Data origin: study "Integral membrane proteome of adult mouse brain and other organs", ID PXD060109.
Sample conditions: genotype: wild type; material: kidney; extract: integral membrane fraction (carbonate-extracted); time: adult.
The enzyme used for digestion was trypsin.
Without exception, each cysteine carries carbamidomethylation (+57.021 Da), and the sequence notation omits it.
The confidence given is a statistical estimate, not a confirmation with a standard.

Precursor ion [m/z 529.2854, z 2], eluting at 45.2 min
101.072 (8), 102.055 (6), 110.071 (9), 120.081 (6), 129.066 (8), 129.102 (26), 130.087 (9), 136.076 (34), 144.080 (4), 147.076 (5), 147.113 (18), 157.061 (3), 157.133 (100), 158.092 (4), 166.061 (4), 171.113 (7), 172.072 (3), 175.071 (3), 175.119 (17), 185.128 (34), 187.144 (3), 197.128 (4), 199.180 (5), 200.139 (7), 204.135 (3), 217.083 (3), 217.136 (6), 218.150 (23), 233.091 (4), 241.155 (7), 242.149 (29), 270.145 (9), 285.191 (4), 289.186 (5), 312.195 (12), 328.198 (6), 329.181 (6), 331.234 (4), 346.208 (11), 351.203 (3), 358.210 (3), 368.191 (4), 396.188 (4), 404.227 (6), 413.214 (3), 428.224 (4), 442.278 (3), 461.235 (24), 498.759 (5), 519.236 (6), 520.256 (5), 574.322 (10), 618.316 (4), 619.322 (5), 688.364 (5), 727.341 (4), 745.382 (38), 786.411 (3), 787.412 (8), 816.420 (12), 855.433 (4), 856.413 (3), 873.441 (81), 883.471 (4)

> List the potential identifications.
ALGAGNIDQAK
Confidence: 99%

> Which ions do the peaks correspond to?
101.07 -> imm(Q); 129.07 -> GA internal; 129.10 -> y1-H2O; 130.09 -> y1-NH3; 147.11 -> y1; 157.13 -> a2; 171.11 -> LG internal; 172.07 -> GN internal; 185.13 -> b2; 200.14 -> y2-H2O; 218.15 -> y2; 242.15 -> b3; 328.20 -> y3-H2O; 329.18 -> y3-NH3; 346.21 -> y3; 461.24 -> y4; 574.32 -> y5; 688.36 -> y6; 745.38 -> y7; 816.42 -> y8; 855.43 -> y9-H2O; 856.41 -> y9-NH3; 873.44 -> y9

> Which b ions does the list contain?
b2 and b3.

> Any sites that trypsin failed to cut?
There are none.

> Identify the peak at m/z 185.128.
m/z 185.128 is identified as b2, representing the first 2 residues (AL), charge 1+.

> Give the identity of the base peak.
That's a2 at m/z 157.133, in other words the first 2 residues (AL), charge 1+, minus CO.